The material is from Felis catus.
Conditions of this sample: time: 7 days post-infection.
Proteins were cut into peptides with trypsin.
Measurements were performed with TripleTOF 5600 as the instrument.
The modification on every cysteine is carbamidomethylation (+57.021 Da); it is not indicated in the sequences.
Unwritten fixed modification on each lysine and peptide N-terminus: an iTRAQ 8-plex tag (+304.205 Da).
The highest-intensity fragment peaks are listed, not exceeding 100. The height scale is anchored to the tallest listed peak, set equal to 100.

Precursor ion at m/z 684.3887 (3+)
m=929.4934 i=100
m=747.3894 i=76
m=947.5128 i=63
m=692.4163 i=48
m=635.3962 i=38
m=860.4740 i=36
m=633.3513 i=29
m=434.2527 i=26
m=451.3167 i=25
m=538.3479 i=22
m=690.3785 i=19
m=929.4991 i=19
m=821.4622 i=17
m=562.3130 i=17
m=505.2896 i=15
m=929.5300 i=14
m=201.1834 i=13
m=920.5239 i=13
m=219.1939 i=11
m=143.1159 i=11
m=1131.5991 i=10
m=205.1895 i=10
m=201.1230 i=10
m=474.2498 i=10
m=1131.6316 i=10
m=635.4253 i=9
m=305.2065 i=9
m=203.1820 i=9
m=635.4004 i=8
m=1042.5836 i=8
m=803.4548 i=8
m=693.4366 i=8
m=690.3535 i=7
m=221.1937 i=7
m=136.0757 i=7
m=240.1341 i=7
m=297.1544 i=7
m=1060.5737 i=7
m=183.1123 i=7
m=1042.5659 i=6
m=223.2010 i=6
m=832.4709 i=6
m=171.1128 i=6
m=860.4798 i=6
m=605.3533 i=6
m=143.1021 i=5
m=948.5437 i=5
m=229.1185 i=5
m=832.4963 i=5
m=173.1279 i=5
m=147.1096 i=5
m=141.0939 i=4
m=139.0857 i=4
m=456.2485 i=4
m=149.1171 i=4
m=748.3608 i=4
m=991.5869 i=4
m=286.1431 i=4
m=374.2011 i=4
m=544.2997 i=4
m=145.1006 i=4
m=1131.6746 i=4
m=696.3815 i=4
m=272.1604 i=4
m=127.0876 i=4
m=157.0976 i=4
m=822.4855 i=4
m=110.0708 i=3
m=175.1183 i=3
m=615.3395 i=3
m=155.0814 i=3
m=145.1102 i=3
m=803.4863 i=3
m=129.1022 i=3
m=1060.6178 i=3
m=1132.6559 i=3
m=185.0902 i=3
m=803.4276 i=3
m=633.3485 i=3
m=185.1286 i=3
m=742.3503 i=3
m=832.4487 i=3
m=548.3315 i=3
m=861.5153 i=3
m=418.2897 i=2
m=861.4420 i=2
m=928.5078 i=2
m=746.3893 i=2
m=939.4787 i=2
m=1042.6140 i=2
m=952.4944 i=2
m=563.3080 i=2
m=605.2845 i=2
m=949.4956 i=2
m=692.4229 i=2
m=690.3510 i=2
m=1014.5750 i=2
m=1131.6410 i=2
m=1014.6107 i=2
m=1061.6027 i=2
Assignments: y1 +K (451.3167) | y2 +S (538.3479) | y3 +P (635.4004) | y4 +G (692.4229) | y5 +E (821.4622) | y6 +V (920.5239) | y7 +A (991.5869) | b1 +E (434.2527) | b2 +A (505.2896) | b3 +G (562.3130) | b4 +A (633.3513) | b5 +G (690.3785) | b6 +G (747.3894) | b7 +L (860.4798) | b8 +S (947.5128) | b9 +I (1060.5737) | b10 +A (1131.6316) | y5-H2O (803.4548) | b3-H2O (544.2997) | b4-H2O (615.3395) | b8-H2O (929.4991) | b9-H2O (1042.5836) | a4 (605.3533) | GP-CO internal (127.0876) | GL-CO internal (143.1159) | GP internal (155.0814) | PS-CO internal (157.0976) | GL internal (171.1128) | LS-CO internal (173.1279) | LS-H2O internal (183.1123) | PS internal (185.0902) | IA internal (185.1286) | LS internal (201.1230) | VE internal (229.1185) | SIA internal (272.1604)
Putative IDs:
1. EAGAGGLSIAVEGPSK [99%]
Modifications: only the fixed ones
Elemental formula: C75[13C]14H151N23[15N]2O29
Matched intensity: 48%
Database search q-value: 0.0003
Order not fixed by the main ion series: none